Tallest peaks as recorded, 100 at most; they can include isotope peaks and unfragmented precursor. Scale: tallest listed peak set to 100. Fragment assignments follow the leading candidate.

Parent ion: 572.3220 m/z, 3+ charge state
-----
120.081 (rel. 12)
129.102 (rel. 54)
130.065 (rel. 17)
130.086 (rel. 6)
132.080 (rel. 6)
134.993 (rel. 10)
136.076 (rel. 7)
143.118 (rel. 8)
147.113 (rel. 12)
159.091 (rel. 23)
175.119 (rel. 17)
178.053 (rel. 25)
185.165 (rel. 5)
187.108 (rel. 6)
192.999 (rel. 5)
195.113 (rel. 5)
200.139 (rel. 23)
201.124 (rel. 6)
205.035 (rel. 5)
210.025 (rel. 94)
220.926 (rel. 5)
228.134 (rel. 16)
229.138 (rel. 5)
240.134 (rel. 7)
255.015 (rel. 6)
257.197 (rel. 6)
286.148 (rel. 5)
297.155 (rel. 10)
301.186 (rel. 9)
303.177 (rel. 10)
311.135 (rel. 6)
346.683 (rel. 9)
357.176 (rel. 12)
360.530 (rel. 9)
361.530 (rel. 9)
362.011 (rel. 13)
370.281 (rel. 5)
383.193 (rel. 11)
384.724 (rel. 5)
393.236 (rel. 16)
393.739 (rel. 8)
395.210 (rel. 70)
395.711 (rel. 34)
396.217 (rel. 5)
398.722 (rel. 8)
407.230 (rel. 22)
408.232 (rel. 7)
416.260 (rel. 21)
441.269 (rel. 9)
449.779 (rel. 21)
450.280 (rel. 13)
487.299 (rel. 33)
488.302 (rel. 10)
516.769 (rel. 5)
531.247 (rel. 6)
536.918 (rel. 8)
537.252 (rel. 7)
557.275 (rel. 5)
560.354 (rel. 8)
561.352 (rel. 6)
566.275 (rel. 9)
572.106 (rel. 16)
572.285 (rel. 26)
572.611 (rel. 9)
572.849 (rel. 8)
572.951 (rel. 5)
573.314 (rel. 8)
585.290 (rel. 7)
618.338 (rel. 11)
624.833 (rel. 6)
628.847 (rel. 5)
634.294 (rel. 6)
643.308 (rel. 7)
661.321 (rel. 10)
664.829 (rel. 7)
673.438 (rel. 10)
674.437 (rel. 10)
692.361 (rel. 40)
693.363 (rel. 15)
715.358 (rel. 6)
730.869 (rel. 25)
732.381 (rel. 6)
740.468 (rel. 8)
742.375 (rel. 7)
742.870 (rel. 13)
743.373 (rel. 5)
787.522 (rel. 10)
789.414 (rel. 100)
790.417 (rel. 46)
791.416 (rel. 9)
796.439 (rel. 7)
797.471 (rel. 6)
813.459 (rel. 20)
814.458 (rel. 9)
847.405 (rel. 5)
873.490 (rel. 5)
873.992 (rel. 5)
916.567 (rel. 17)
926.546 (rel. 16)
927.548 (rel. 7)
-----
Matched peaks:
- y1, 147.11
- y3, 407.23
- y6, 692.36
- y6 2+, 346.68
- y7, 789.41
- y7 2+, 395.21
- b2, 257.20
- b2 2+, 129.10
- b3, 370.28
- b6, 813.46
- b7, 926.55
- y1-NH3, 130.09
- y11-NH3 2+, 664.83
- b6-NH3, 796.44
- b6-NH3 2+, 398.72
- PPST internal, 383.19
- IQEW internal, 557.28
- PPSTPY internal, 643.31
- imm Y, 136.08
- imm W, 159.09
- y7 2+ isotope, 395.71
- y7 2+ 2nd isotope, 396.22
- y3 isotope, 408.23
- y6 isotope, 693.36
- y7 isotope, 790.42
- y7 2nd isotope, 791.42
- b6 isotope, 814.46
- b7 isotope, 927.55
Best match: KKIQEWIPPSTPYK
Estimated confidence: almost certain, 99%
Mods: none; Formula: C82H127N19O21; Calculated mass: 1713.9454 Da; Mass error: -0.7 ppm; Bonds covered: 7 of 13; Protein's organism: Homo sapiens; Observed mass: 1713.944 Da; Stretches of unproven order: Q4-W6, P9-T11, P12-Y13

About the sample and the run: Species listed for the study: Homo sapiens and Mus musculus. Enzymatic digestion was performed using trypsin. Acquisition was done on Q Exactive.